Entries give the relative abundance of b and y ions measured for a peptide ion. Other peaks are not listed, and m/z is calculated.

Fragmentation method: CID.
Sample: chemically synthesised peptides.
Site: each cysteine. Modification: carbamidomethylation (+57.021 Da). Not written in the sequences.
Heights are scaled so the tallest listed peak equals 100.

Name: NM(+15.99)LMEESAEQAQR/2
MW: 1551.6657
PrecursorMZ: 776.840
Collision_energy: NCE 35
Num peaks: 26
262.086 26 b2
303.178 16 y2
374.215 35 y3
375.170 47 b3
395.196 1 y7^2
502.273 53 y4
506.210 24 b4
524.239 1 y9^2
589.759 1 y10^2
631.316 61 y5
635.253 26 b5
646.301 5 y11^2
702.353 50 y6
719.819 12 y12^2
764.295 29 b6
789.385 80 y7
851.327 19 b7
918.428 67 y8
922.365 18 b8
1047.470 100 y9
1051.407 31 b9
1178.511 66 y10
1179.466 49 b10
1250.503 21 b11
1291.595 53 y11
1378.561 26 b12

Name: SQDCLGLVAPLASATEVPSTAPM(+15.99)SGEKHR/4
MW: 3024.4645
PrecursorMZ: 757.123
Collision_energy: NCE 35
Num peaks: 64
216.098 1 b2
238.461 1 y6^3
285.161 1 y4^2
287.473 1 y7^3
312.178 1 y2
331.125 1 b3
343.503 1 y9^3
357.188 1 y6^2
377.185 1 y10^3
406.196 1 y11^3
430.706 1 y7^2
438.547 5 y12^3
440.273 4 y3
471.570 2 y13^3
479.232 2 y8^2
491.155 2 b4
514.584 2 y14^3
514.751 2 y9^2
565.275 1 y10^2
569.315 2 y4
571.946 1 y16^3
600.956 1 y17^3
604.240 8 b5
608.791 1 y11^2
624.635 1 y18^3
626.337 2 y5
657.317 93 y12^2
661.261 5 b6
662.330 3 y19^3
694.681 82 y20^3
706.851 45 y13^2
713.369 13 y6
718.360 39 y21^3
751.383 1 y22^3
771.372 31 y14^2
774.345 19 b7
789.078 1 y23^3
821.896 100 y15^2
845.779 4 y25^3
857.415 42 y16^2
860.404 2 y7
873.413 55 b8
900.931 60 y17^2
936.449 23 y18^2
944.451 39 b9
951.125 1 b28^3
957.457 2 y8
980.151 1 y28^3
992.991 4 y19^2
1028.494 1 y9
1041.518 67 y20^2
1126.571 2 y22^2
1129.542 1 y10
1154.587 4 b11
1216.574 1 y11
1225.625 2 b12
1312.657 1 b13
1313.627 1 y12
1383.694 1 b14
1405.694 1 y27^2
1412.695 1 y13
1484.741 1 b15
1613.784 1 b16
1713.823 1 y16

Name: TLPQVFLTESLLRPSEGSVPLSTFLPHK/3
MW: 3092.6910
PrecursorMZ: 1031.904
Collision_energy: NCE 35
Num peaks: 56
312.192 1 b3
381.224 7 y3
415.232 1 y7^2
440.250 3 b4
494.309 5 y4
520.300 11 y9^2
539.319 13 b5
569.835 2 y10^2
613.351 1 y11^2
641.377 4 y5
686.387 11 b6
706.383 1 y13^2
742.425 6 y6
749.899 23 y14^2
749.935 23 b13^2
798.425 96 y15^2
798.461 96 b14^2
799.471 25 b7
829.457 11 y7
876.476 83 y16^2
900.519 6 b8
906.499 9 b16^2
933.018 32 y17^2
935.009 12 b17^2
942.541 6 y8
978.525 8 b18^2
989.560 54 y18^2
1039.594 74 y9
1076.586 1 b20^2
1097.597 42 y20^2
1116.594 4 b10
1133.128 3 b21^2
1148.121 44 y21^2
1176.644 2 b22^2
1204.663 47 y22^2
1225.694 3 y11
1227.168 8 b23^2
1229.678 6 b11
1278.197 88 y23^2
1282.715 14 y12
1327.731 42 y24^2
1342.762 10 b12
1357.244 12 b25^2
1405.771 1 b26^2
1411.758 6 y13
1440.287 100 y26^2
1474.300 8 b27^2
1496.829 2 y27^2
1498.790 53 y14
1498.863 53 b13
1595.843 55 y15
1595.916 55 b14
1682.948 2 b15
1751.944 1 y16
1811.990 2 b16
1869.012 1 b17

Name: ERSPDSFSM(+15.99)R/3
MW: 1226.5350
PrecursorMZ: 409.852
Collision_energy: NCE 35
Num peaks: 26
175.119 17 y1
187.095 3 b3^2
205.097 34 y3^2
235.622 2 b4^2
278.631 67 y4^2
286.151 3 b2
293.135 17 b5^2
322.147 100 y5^2
322.154 100 y2
336.651 24 b6^2
379.661 11 y6^2
409.186 13 y3
410.185 3 b7^2
428.187 8 y7^2
453.701 11 b8^2
470.236 3 b4
471.703 3 y8^2
527.219 7 b9^2
549.753 6 y9^2
556.255 52 y4
585.263 35 b5
643.287 31 y5
672.295 23 b6
758.314 1 y6
819.363 2 b7
942.399 1 y8

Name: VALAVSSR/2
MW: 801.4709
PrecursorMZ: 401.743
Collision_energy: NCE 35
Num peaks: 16
171.113 38 b2
175.119 3 y1
260.148 1 y5^2
262.151 10 y2
284.197 28 b3
316.690 42 y6^2
349.183 51 y3
352.208 5 y7^2
355.234 48 b4
448.251 72 y4
454.302 31 b5
519.289 62 y5
541.334 4 b6
628.366 2 b7
632.373 100 y6
703.410 7 y7

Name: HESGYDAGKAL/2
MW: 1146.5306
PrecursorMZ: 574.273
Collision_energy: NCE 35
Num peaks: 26
203.139 6 y2
230.150 1 y5^2
267.109 32 b2
331.234 4 y3
345.130 1 b6^2
354.141 3 b3
380.648 1 b7^2
388.255 5 y4
409.159 1 b8^2
411.162 2 b4
441.222 3 y9^2
459.293 43 y5
473.207 17 b9^2
505.743 1 y10^2
508.725 100 b10^2
574.226 1 b5
574.320 1 y6
689.253 60 b6
737.383 1 y7
760.290 31 b7
794.404 6 y8
817.311 54 b8
881.436 52 y9
945.406 32 b9
1010.479 14 y10
1016.443 1 b10

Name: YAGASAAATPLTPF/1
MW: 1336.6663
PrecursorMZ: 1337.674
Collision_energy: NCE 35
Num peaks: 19
450.198 1 b5
477.271 1 y4
521.235 1 b6
574.324 28 y5
592.273 3 b7
663.310 4 b8
675.371 36 y6
746.408 75 y7
764.357 30 b9
817.445 3 y8
861.410 1 b10
888.483 2 y9
974.494 19 b11
975.515 3 y10
1046.552 1 y11
1075.542 100 b12
1103.573 3 y12
1172.595 4 b13
1174.610 1 y13

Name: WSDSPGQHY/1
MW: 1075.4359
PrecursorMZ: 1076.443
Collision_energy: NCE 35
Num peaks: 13
319.140 10 y2
389.146 1 b3
447.199 3 y3
476.178 2 b4
504.220 12 y4
573.230 3 b5
601.273 100 y5
630.252 1 b6
688.305 88 y6
758.310 17 b7
803.332 15 y7
890.364 8 y8
895.369 86 b8

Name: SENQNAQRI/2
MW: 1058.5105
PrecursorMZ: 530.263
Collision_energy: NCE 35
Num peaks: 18
217.082 19 b2
244.153 2 y4^2
288.203 59 y2
331.125 5 b3
365.204 2 y6^2
416.262 51 y3
422.225 100 y7^2
459.183 16 b4
464.715 85 b8^2
487.299 39 y4
573.226 15 b5
601.342 46 y5
644.263 15 b6
729.400 18 y6
772.322 18 b7
843.443 39 y7
928.423 2 b8
972.486 1 y8

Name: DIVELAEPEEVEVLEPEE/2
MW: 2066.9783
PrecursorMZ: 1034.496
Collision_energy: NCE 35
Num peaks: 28
328.187 4 b3
374.156 48 y3
457.229 7 b4
503.198 26 y4
570.313 11 b5
616.282 16 y5
641.350 30 b6
715.351 15 y6
770.393 66 b7
844.393 22 y7
867.446 15 b8
943.462 43 y8
996.488 53 b9
1072.505 3 y9
1125.531 17 b10
1201.547 8 y10
1224.599 22 b11
1298.600 100 y11
1353.642 15 b12
1427.642 28 y12
1452.710 21 b13
1498.680 13 y13
1565.795 35 b14
1611.764 10 y14
1694.837 87 b15
1740.806 5 y15
1791.890 5 b16
1839.875 1 y16